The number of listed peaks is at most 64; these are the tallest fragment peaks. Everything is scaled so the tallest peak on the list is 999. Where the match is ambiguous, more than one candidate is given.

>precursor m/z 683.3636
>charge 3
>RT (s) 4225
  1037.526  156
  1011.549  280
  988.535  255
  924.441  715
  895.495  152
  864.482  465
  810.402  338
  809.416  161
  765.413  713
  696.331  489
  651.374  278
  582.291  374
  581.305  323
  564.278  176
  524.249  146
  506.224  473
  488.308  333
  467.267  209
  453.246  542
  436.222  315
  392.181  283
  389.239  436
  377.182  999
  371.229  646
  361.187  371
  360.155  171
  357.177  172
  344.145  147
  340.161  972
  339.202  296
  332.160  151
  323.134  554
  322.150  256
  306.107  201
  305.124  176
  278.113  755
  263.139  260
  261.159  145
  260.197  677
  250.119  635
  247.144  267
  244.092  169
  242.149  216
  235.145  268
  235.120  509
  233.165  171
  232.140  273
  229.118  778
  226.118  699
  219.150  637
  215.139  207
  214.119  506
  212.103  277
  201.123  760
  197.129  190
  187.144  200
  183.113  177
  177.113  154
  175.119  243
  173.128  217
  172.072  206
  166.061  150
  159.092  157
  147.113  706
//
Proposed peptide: NPQLQDLDIFVNYVEIK - almost certain
Calculated monoisotopic mass: 2047.0626 Da
Precursor mass error: +3.1 ppm
Explained intensity: 81%
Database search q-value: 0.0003
Order not shown by the fragments: N1-P2
Fragment ions: y1 (147.11) | internal-DL-28 (201.12) | b2 (212.10) | internal-VN (214.12) | internal-FV-28 (219.15) | internal-PQ (226.12) | internal-DL (229.12) | internal-IF-28 (233.17) | internal-YV-28 (235.15) | internal-QL (242.15) | internal-QD (244.09) | internal-FV (247.14) | internal-NY-28 (250.12) | y2 (260.20) | internal-IF (261.16) | internal-YV (263.14) | internal-NY (278.11) | b3-18 (322.15) | b3-17 (323.13) | internal-PQL (339.20) | b3 (340.16) | internal-DLD (344.15) | internal-LQD (357.18) | internal-FVN (361.19) | y3-18 (371.23) | internal-VNY (377.18) | y3 (389.24) | internal-YVE (392.18) | b4-17 (436.22) | b4 (453.25) | y4 (488.31) | internal-NYVE (506.22) | internal-FVNY (524.25) | b5-17 (564.28) | b5 (581.31) | internal-PQLQD (582.29) | y5 (651.37) | b6 (696.33) | y6 (765.41) | b7 (809.42) | y7 (864.48) | b8 (924.44) | y8 (1011.55) | b9 (1037.53)

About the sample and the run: Peptides were produced with trypsin as the protease. Fragment ions were generated by HCD.